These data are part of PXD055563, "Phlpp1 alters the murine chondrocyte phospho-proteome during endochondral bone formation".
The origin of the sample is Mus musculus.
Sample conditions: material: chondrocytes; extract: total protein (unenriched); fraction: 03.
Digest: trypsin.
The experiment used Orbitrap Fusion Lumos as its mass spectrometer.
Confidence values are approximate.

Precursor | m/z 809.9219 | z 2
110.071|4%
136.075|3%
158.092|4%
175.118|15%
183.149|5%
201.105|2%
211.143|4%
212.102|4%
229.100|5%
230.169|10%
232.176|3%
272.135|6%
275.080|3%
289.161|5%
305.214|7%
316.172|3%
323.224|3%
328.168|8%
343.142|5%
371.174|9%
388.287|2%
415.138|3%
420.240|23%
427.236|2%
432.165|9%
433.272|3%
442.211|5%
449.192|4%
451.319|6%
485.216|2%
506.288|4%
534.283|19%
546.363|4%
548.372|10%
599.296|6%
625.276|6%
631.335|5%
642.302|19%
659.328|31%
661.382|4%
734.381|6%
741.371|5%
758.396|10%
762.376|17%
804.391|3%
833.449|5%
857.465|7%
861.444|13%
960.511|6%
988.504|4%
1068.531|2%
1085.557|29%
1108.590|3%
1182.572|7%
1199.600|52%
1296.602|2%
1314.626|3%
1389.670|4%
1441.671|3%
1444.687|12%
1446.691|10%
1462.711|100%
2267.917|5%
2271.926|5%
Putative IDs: {"[+304.2071]-DNPMVVPLC[+57.0215]NR": "99%"}
Share of listed intensity explained: 62% | Backbone bonds with an ion: 9 of 10 | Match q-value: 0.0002 | Protein: Valine--tRNA ligase (Vars1, Q9Z1Q9) | Location: 654-664 | Measured neutral mass: 1617.829 Da | Residues whose order the peaks leave open: P7-L8
Interpreted peaks: 175.118: y1+, 289.161: y2+, 449.192: y3+, 659.328: y5+, 758.396: y6+, 857.465: y7+, 988.504: y8+, 1085.557: y9+, 1199.600: y10+, 420.240: b1+, 534.283: b2+, 631.335: b3+, 762.376: b4+, 861.444: b5+, 960.511: b6+, 158.092: y1-NH3+, 272.135: y2-NH3+, 432.165: y3-NH3+, 642.302: y5-NH3+, 741.371: y6-NH3+, 1068.531: y9-NH3+, 1182.572: y10-NH3+, 506.288: a2+, 734.381: a4+, 833.449: a5+, 183.149: internal PL-CO, 201.105: internal PM-CO, 211.143: internal PL, 212.102: internal NP, 229.100: internal PM, 275.080: internal C[+57.0215]N, 328.168: internal PMV, 343.142: internal NPM, 371.174: internal PLC[+57.0215], 427.236: internal PMVV, 442.211: internal NPMV, 485.216: internal PLC[+57.0215]N, 305.214: whole tag